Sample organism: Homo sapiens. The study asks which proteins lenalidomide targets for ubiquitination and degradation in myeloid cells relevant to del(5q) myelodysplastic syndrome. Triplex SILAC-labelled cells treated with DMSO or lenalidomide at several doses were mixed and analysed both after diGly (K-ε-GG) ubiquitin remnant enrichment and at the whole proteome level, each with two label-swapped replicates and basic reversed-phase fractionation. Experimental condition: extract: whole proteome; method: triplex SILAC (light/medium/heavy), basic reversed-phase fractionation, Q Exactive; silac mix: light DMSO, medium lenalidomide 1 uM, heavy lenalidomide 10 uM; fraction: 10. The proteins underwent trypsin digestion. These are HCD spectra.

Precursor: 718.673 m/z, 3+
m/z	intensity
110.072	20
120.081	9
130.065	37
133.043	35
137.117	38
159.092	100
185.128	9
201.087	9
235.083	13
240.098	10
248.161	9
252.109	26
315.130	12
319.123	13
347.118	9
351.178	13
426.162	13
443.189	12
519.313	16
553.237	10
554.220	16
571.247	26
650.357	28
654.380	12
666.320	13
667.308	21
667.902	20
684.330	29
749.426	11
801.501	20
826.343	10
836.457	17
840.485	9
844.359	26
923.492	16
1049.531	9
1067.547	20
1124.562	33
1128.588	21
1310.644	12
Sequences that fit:
1. QQGEQIC[Carbamidomethyl]WGGSSSVMSLATK	0.99
Elemental formula: C89H144N26O32S2; Intensity explained: 67%; Cleavages seen: 12 of 19; Source protein: HAUS augmin-like complex subunit 7 (HAUS7, Q99871); Protein positions: 332-351; Species: Homo sapiens; Measured neutral mass: 2152.997 Da; Stretches of unproven order: Q1-E4, G10-S11, S16-A18, T19-K20
Fragment ions: 133.043 is Imm-C(cam) | 159.092 is Imm-W | 185.128 is internal LA | 240.098 is b2-17 | 248.161 is y2 | 315.130 is internal QGE | 319.123 is internal C[Carbamidomethyl]W-28 | 347.118 is internal C[Carbamidomethyl]W | 426.162 is b4-17 | 443.189 is b4 | 519.313 is y5 | 553.237 is b5-18 | 554.220 is b5-17 | 571.247 is b5 | 650.357 is y6 | 666.320 is b6-18 | 667.308 is b6-17 | 684.330 is b6 | 749.426 is y7 | 836.457 is y8 | 844.359 is b7 | 923.492 is y9 | 1049.531 is y11-18 | 1067.547 is y11 | 1124.562 is y12 | 1310.644 is y13